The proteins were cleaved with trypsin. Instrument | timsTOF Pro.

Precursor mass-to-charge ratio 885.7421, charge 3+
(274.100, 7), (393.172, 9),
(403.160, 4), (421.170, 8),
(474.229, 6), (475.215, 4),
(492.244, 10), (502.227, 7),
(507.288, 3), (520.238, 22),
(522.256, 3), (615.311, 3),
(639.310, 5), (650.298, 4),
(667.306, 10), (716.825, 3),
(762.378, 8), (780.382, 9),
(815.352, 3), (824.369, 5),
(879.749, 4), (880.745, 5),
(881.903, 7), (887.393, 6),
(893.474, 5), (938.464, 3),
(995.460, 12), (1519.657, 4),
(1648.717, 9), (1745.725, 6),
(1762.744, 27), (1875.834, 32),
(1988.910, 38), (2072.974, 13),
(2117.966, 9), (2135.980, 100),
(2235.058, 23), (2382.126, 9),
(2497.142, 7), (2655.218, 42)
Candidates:
1) TGDFVFLLDQSSSINQDEHDIM[+15.9949]K - 99%
Modified residues: oxidation on M22
Molecular formula: C114H175N29O42S
Share of listed intensity explained: 85%
Cleavages seen: 11 of 22
Protein: VWFA domain-containing protein (A0A8C9XHF1)
Position in protein: 1181-1203
Observed mass: 2654.204 Da
Residues whose order the peaks leave open: T1-G2, S12-H19, D20-K23
Identified fragments:
b3: 274.100
a4: 393.172
b4-H2O: 403.160
b4: 421.170
a5: 492.244
b5-H2O: 502.227
b5: 520.238
y4: 522.256
a6: 639.310
b6: 667.306
y12 2+: 716.825
b7-H2O: 762.378
b7: 780.382
y14-H2O 2+: 815.352
y14 2+: 824.369
parent-H2O 3+: 879.749
b8: 893.474
y13: 1519.657
y15-NH3: 1745.725
y15: 1762.744
y16: 1875.834
y17: 1988.910
y18-H2O: 2117.966
y18: 2135.980
y19: 2235.058
y20: 2382.126
y21: 2497.142
parent: 2655.218